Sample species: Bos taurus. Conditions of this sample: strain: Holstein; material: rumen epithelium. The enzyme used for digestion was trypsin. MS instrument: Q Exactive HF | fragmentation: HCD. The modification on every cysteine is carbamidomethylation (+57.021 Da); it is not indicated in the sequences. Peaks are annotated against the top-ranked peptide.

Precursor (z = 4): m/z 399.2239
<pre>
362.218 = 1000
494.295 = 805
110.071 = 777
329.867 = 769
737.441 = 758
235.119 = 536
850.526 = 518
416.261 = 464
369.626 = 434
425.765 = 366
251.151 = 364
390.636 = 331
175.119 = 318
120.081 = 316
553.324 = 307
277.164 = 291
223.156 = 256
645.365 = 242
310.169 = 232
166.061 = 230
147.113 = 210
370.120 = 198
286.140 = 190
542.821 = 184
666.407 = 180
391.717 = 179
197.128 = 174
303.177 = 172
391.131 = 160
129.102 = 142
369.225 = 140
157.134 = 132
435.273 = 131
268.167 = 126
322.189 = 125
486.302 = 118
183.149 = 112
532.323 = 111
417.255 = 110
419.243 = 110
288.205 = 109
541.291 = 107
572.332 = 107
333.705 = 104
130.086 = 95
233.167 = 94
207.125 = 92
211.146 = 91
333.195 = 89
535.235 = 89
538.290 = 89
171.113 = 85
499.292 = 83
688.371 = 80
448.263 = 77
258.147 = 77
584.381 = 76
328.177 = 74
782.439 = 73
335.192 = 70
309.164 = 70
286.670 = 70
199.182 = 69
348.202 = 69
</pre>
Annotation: 175.12 y1 +R | 417.26 y3 +NK | 645.37 y5 +LD | 391.72 y6^2 +H | 448.26 y7^2 +L | 541.29 y9^2 +AD | 171.11 b2 +LG | 110.07 immonium H
Suggested sequence: LGTQLADLHLDNKR - 90%
PTMs: none
Explained intensity: 13%
Bond coverage: 7 of 13
Protein: protein-ribulosamine 3-kinase (FN3KRP, Q0P592)
Protein positions: 103-116
Measured neutral mass: 1592.866 Da
Residues the ladder does not order: L1-G2, T3-L5, A6-D7, L10-D11, N12-K13